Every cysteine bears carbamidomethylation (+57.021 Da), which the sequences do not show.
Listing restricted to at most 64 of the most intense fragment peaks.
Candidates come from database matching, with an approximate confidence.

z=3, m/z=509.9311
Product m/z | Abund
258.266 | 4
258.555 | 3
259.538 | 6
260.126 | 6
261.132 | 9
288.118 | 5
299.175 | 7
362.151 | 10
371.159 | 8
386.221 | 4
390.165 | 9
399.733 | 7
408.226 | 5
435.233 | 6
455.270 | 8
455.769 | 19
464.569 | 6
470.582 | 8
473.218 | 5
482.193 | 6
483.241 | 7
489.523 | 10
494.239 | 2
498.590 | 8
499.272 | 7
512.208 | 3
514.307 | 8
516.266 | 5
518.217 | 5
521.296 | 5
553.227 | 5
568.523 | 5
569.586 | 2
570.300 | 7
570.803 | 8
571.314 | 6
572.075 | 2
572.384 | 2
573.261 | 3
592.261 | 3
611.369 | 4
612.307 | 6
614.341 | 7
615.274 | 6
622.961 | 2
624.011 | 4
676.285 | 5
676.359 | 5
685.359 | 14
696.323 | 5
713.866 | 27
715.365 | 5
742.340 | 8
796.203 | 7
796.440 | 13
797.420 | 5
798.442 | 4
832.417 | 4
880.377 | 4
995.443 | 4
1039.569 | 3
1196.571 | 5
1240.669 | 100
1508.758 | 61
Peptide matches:
- TGETTELGQPKPGGR (prob. 0.99)
Modified residues: none; Molecular formula: C63H106N20O24; Calculated monoisotopic mass: 1526.7689 Da; Precursor mass error: +1.7 ppm; Protein: WW domain-containing protein (CHLRE_13g569750v5, A8HS98); Protein's organism: Chlamydomonas reinhardtii; Observed mass: 1526.771 Da; Residues whose order the peaks leave open: T4-E6, G8-Q9, P12-R15
Explained peaks: 386.22 (y(4)); 514.31 (y(5)); 611.37 (y(6)); 796.44 (y(8)); 455.27 (y(9) 2+); 1240.67 (y(12)); 685.36 (y(13) 2+); 713.87 (y(14) 2+); 288.12 (b(3)); 676.36 (y(13)-H2O 2+); 371.16 (b(4)-H2O); 260.13 (a(3)); 299.18 (LGQ internal)

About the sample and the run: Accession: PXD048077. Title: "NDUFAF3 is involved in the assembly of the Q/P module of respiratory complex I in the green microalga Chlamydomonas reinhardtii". Source species: Chlamydomonas reinhardtii. Sample details: material: purified mitochondria; extract: immunoprecipitation eluate. The digest was prepared with trypsin. The peptides were measured on Q Exactive.